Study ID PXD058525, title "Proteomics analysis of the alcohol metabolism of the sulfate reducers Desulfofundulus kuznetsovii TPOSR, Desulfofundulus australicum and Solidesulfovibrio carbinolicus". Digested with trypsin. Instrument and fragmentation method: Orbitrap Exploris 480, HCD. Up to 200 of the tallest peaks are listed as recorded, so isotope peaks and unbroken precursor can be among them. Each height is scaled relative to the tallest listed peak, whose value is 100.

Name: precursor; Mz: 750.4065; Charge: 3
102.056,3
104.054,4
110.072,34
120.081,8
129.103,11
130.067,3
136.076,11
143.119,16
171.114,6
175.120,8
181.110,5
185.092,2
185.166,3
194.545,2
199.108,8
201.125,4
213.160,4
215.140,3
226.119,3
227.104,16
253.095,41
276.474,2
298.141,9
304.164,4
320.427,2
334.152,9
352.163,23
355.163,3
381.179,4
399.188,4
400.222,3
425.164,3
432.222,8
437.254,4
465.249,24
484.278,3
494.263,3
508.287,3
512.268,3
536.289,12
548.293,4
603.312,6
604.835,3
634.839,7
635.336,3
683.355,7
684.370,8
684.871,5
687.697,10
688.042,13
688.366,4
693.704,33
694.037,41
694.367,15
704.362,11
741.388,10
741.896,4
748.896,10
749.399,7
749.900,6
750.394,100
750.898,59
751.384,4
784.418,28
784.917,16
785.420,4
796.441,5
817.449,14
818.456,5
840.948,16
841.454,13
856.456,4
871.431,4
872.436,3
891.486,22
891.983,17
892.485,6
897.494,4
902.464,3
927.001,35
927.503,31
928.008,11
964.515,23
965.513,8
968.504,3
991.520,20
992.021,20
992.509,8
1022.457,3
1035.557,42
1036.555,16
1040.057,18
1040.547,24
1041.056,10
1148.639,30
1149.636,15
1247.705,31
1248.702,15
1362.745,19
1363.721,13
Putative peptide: GLPEATLAEVAGRIPLNDGAER (confidence 99%)
Modifications: none
Precursor mass error: +7.3 ppm
Explained intensity: 37%
Cleavages seen: 12 of 21
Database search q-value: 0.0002
Observed mass: 2248.198 Da
Order not fixed by the main ion series: G1-L2, A8-E9, A11-I14, P15-D18, G19-A20
Peak labels:
- 102.06: imm E
- 143.12: a2+
- 171.11: b2+
- 175.12: y1+
- 298.14: internal PEA
- 304.16: y2+
- 399.19: internal PEAT
- 432.22: y4+
- 634.84: y12++
- 635.34: y12++ 13C
- 684.37: y13++
- 684.87: y13++ 13C
- 693.70: y20+++
- 694.04: y20+++ 13C
- 694.37: y20+++ 13C2
- 784.42: y15++
- 784.92: y15++ 13C
- 785.42: y15++ 13C2
- 840.95: y16++
- 841.45: y16++ 13C
- 871.43: y8+
- 872.44: y8+ 13C
- 891.49: y17++
- 891.98: y17++ 13C
- 892.49: y17++ 13C2
- 927.00: y18++
- 927.50: y18++ 13C
- 928.01: y18++ 13C2
- 964.52: b20-H2O++
- 991.52: y19++
- 992.02: y19++ 13C
- 1040.06: y20++